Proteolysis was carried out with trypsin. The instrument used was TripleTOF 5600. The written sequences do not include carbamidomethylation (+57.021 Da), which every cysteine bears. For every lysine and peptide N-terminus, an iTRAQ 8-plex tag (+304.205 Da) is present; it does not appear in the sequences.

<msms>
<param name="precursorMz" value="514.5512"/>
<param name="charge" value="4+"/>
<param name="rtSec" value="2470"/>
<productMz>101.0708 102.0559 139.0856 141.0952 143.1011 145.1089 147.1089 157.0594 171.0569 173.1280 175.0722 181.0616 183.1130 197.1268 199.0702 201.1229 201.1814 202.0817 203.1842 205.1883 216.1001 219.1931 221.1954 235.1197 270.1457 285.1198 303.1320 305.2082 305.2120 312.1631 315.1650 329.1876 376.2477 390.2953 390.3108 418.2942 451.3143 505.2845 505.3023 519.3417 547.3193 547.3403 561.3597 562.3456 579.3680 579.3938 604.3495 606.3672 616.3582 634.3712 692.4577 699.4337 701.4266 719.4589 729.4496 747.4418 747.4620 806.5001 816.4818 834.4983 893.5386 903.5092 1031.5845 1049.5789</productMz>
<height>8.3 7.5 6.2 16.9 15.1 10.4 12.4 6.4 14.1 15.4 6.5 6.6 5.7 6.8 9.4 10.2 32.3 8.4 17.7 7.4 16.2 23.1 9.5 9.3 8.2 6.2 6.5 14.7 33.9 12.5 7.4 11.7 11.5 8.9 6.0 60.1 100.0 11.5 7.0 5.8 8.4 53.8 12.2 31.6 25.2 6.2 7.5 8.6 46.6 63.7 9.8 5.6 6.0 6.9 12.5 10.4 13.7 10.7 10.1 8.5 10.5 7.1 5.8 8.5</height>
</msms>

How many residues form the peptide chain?
A total of 13 residues.

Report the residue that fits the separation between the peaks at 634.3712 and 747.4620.
The residue matching the gap of 113.0908 is leucine or isoleucine (L/I), residue mass 113.0841.

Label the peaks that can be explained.
m/z 451.31: y_1
m/z 579.37: y_2
m/z 692.46: y_3
m/z 806.50: y_4
m/z 893.54: y_5
m/z 418.29: b_1
m/z 547.34: b_2
m/z 634.37: b_3
m/z 747.46: b_4
m/z 834.50: b_5
m/z 1049.58: b_7
m/z 562.35: y_2-NH3
m/z 616.36: b_3-H2O
m/z 729.45: b_4-H2O
m/z 816.48: b_5-H2O
m/z 903.51: b_6-H2O
m/z 1031.58: b_7-H2O
m/z 390.30: a_1
m/z 519.34: a_2
m/z 606.37: a_3
m/z 719.46: a_4
m/z 157.06: internal SS-H2O
m/z 173.13: internal SL-CO
m/z 175.07: internal SS
m/z 183.11: internal SL-H2O
m/z 201.12: internal SL
m/z 202.08: internal SN
m/z 216.10: internal SQ
m/z 285.12: internal SSQ-H2O
m/z 303.13: internal SSQ
m/z 315.17: internal LSN
m/z 101.07: imm Q
m/z 102.06: imm E
m/z 305.21: whole tag

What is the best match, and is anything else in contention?
IESLSSQLSNLQK
Match confidence: 0.99
Also possible: none in contention